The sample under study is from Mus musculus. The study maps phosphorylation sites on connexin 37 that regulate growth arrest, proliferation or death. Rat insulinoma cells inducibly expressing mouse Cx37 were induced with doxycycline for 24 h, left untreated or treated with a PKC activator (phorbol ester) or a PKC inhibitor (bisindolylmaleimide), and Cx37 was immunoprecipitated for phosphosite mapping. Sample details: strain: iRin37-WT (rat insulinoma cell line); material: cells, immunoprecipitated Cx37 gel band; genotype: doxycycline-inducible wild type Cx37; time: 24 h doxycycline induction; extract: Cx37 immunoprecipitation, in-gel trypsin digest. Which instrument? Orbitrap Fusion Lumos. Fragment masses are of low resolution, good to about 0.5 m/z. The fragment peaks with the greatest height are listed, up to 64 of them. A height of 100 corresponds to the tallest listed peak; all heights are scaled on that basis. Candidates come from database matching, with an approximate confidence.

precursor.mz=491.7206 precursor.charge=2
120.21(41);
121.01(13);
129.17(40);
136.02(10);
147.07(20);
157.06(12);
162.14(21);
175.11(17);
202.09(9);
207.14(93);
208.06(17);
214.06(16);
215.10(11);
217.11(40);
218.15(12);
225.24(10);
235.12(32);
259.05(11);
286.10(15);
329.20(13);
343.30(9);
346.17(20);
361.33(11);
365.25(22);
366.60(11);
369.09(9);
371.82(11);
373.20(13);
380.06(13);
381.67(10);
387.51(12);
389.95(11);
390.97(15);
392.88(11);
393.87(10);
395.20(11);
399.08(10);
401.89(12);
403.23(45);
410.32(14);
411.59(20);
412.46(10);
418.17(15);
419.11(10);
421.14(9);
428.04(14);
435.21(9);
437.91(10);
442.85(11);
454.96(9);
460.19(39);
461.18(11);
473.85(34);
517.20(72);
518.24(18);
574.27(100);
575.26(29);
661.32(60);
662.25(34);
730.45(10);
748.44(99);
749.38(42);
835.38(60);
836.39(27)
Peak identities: 286.10 -> y2+ +PK[+42.0106], 460.19 -> y4+ +CA, 574.27 -> y5+ +N, 661.32 -> y6+ +S, 748.44 -> y7+ +S, 835.38 -> y8+ +S, 418.17 -> y8++, 235.12 -> b2+ +FS, 217.11 -> b2-H2O+, 207.14 -> a2+, 461.18 -> y4+ isotope, 575.26 -> y5+ isotope, 662.25 -> y6+ isotope, 749.38 -> y7+ isotope, 836.39 -> y8+ isotope
Sequence: FSSSNCAPK[+42.0106]
Match confidence: near certain
Competing matches: none
Modified residues: acetylation on K9 | Molecular formula: C41H63N11O15S | Precursor mass error: +4.1 ppm | Intensity explained: 47% | Cleavages seen: 6 of 8 | Observed mass: 981.427 Da | Order not shown by the fragments: C6-A7, P8-K9